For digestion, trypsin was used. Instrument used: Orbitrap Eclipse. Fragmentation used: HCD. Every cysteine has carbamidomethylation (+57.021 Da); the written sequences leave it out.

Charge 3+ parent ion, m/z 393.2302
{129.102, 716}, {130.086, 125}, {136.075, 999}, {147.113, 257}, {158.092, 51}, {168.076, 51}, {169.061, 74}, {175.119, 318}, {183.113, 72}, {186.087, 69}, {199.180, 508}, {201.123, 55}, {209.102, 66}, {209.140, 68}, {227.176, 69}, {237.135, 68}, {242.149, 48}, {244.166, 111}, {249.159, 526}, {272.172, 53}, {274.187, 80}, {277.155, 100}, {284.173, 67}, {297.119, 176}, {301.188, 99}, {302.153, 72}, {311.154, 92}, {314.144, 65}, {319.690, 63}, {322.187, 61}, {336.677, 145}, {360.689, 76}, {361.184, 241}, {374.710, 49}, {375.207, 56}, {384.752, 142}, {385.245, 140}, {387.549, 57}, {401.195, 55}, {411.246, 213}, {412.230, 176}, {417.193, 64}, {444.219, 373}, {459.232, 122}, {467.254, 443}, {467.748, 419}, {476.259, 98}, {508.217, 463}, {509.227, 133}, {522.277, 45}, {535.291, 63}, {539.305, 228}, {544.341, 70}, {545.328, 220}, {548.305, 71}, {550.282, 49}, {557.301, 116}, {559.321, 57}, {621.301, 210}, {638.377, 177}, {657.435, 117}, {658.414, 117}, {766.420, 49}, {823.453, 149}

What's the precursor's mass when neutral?
1176.669 Da = 3 × (m/z − 1.00728).

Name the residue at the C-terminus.
Arginine, written R.

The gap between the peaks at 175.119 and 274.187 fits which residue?
The residue matching the gap of 99.068 is valine (V), residue mass 99.068.

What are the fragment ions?
| m/z | ion |
|---|---|
| 175.12 | y1 |
| 274.19 | y2 |
| 411.25 | y3 |
| 539.31 | y4 |
| 638.38 | y5 |
| 319.69 | y5 2+ |
| 823.45 | y7 |
| 412.23 | y7 2+ |
| 476.26 | y8 2+ |
| 227.18 | b2 |
| 158.09 | y1-NH3 |
| 522.28 | y4-NH3 |
| 375.21 | y6-NH3 2+ |
| 467.75 | y8-NH3 2+ |
| 199.18 | a2 |
| 314.14 | int QGQ |

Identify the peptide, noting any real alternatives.
LIQGQVQHVR, 99%